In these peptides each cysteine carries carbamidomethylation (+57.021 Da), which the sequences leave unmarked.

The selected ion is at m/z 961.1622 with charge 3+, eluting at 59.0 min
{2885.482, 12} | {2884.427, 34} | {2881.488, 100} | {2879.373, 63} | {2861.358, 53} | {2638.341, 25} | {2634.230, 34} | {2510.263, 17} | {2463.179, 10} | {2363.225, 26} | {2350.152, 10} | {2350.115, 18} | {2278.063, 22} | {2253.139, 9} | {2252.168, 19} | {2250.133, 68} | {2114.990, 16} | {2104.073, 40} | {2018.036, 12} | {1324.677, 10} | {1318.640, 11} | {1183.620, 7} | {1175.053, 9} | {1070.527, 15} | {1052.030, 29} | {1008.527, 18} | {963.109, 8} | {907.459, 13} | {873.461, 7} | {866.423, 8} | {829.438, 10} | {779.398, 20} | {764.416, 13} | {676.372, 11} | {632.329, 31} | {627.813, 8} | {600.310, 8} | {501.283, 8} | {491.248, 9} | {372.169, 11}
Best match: LEEFIFSGTISGIYDPNGKAPVNIN(deam)GK [about even, 60%]; else LEEFIFSGTISGIYDPN(deam)GKAPVNINGK [less likely, 15%]; else LEEFIFSGTISGIYDPNGKAPVN(deam)INGK [less likely, 10%]
Observed mass: 2880.465 Da
Peak annotations, assuming the first:
b5: 632.329
b6: 779.398
y16++: 829.438
b7: 866.423
y20++: 1008.527
y21++: 1052.030
b20++: 1070.527
y13: 1324.677
y22: 2250.133
y23: 2363.225
y24: 2510.263

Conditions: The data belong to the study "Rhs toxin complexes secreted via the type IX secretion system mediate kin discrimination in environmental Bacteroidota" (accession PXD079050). Derived from Chryseobacterium nematophagum. The proteins had been digested by trypsin. MS instrument: timsTOF HT.